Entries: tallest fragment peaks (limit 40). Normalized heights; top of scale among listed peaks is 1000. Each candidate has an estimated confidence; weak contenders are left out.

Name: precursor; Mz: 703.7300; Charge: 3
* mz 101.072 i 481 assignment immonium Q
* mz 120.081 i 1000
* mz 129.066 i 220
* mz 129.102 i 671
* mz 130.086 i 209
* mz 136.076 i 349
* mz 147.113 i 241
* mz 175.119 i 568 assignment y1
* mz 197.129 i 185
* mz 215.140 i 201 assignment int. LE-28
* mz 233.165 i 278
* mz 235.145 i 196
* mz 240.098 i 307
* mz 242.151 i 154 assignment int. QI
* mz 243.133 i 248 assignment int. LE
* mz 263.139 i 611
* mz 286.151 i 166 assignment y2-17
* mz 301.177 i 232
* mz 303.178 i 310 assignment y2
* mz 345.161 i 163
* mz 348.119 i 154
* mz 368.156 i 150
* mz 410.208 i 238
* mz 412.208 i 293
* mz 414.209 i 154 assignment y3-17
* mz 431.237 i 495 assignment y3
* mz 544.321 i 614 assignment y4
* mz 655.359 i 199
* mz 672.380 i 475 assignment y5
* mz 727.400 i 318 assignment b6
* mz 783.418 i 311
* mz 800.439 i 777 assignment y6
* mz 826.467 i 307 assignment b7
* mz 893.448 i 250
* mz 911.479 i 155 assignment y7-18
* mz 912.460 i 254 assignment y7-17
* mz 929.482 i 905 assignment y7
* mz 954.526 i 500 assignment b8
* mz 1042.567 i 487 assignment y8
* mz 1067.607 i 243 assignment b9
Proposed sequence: IKLEQDVQILEQQLQQR (very strong, 98%)
Molecular formula: C91H157N27O30
Theoretical neutral mass: 2108.1590 Da
Error: +4.4 ppm
Intensity explained: 56%
Bonds covered: 11 of 16
Species: Homo sapiens
Residues the ladder does not order: I1-D6

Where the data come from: Organism(s): Homo sapiens. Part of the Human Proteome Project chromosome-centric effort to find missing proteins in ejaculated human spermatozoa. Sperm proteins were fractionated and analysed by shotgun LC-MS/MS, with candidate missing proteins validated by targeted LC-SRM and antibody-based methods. The sample: material: ejaculated spermatozoa. Proteins were proteolysed with trypsin. Fragmentation | HCD.